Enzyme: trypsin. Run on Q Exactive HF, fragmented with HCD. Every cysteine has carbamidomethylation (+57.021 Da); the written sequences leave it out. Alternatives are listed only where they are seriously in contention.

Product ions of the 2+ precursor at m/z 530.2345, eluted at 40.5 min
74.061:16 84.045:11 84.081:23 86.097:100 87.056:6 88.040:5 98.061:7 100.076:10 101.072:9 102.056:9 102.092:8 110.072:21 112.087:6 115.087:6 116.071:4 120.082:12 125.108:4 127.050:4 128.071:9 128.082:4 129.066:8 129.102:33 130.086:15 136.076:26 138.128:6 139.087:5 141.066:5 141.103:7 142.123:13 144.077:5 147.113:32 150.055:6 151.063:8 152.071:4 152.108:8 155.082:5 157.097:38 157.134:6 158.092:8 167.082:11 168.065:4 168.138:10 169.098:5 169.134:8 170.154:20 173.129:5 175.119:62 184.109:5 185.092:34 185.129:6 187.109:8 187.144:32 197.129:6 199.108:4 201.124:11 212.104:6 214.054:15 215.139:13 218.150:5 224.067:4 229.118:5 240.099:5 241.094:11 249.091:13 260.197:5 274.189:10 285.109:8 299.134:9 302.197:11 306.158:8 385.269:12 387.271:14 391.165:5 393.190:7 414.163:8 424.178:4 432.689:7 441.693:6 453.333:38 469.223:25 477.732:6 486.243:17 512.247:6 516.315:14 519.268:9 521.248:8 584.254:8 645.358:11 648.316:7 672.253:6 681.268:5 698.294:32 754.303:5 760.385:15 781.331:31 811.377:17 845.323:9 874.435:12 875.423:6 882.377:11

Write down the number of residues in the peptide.
Residues: 8.

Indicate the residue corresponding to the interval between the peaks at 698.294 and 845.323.
Gap: 147.029 | Match: methionine (M) with oxidation | Residue mass: 147.035

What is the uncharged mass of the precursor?
Subtract 1.00728 from the m/z and multiply the result by 2: 1058.454 Da.

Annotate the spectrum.
y1	175.119
y2	306.158
y3	469.223
y4	584.254
y5	698.294
y6	845.323
b2	215.139
b6	754.303
y1-NH3	158.092
y5-NH3	681.268
y6-CH4SO	781.331
y6-H2O++	414.163
y7-CH4SO	882.377
b2-H2O	197.129
a2	187.144
imm T	74.061
imm L/I	86.097
imm N	87.056
imm D	88.040
imm R-NH3	112.087
imm Y	136.076

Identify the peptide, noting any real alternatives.
LTM[Oxidation]NDYMR
Estimated confidence: firm, 99%